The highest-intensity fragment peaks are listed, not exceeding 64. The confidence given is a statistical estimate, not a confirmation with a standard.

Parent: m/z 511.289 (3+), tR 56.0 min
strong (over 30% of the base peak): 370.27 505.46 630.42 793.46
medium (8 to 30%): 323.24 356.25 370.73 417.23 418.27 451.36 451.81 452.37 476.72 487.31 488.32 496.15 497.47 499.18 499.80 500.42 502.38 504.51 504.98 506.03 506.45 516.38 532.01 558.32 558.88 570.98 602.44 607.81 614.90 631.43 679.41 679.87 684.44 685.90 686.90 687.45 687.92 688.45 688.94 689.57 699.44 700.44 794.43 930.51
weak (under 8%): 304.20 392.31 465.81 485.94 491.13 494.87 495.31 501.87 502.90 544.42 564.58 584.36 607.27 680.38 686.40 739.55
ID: [+304.2071]-SLPHYNVIER (confidence 0.99)
Mods: a TMTpro tag on the N-terminus; Chemical formula: C63[13C]7H111N17[15N]2O19; Explained intensity: 39%; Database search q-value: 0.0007; Precursor neutral mass: 1530.845 Da; Peptide ends: one end was not made by the enzyme; Residues whose order the peaks leave open: L2-P3
Annotation:
m/z 304.20: y2
m/z 417.23: y3
m/z 516.38: y4
m/z 630.42: y5
m/z 793.46: y6
m/z 930.51: y7
m/z 465.81: y7++
m/z 570.98: y9++
m/z 392.31: b1
m/z 602.44: b3
m/z 739.55: b4
m/z 370.27: b4++
m/z 451.81: b5++
m/z 558.32: b7++
m/z 614.90: b8++
m/z 679.41: b9++
m/z 584.36: b3-H2O
m/z 631.43: y5 13C
m/z 794.43: y6 13C

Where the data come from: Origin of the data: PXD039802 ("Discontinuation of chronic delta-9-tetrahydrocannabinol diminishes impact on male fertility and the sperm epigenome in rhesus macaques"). The sample comes from Macaca mulatta. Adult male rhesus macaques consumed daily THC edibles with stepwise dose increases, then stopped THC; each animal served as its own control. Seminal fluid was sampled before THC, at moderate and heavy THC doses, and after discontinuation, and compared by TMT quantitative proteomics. Sample details: run type: fraction series; material: seminal fluid; mixed conditions: pre-THC, moderate THC, heavy THC and post-discontinuation samples plus pooled reference. Cleavage enzyme: trypsin. These spectra were measured on Orbitrap Fusion. Fragment tolerance: 0.5 m/z.